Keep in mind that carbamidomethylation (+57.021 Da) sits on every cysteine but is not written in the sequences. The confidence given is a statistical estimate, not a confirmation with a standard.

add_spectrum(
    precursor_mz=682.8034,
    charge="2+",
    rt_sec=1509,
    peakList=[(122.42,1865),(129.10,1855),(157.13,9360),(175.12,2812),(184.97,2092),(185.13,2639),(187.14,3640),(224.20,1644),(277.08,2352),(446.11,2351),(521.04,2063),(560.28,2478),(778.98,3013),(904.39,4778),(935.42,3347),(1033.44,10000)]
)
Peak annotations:
* 175.12 = y1
* 904.39 = y7
* 1033.44 = y8
* 185.13 = b2
* 157.13 = a2
* 277.08 = int. M[+15.9949]E
Matches:
1) AIM[+15.9949]EDEELNER (fairly high, 90%)
Modified residues: oxidation on M3
Formula: C54H89N15O24S
Precursor mass error: -0.2 ppm
Share of listed intensity explained: 57%
Protein match: Proteasome subunit alpha type (GSPATT00004468001, A0BCV7)
Position in protein: 198-208
Taxon: Paramecium tetraurelia
Neutral mass: 1363.592 Da

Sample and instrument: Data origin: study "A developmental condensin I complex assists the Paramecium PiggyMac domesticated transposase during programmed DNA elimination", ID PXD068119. Sample source (organism): Paramecium tetraurelia. Protein cleavage by trypsin. Measured on timsTOF Pro 2.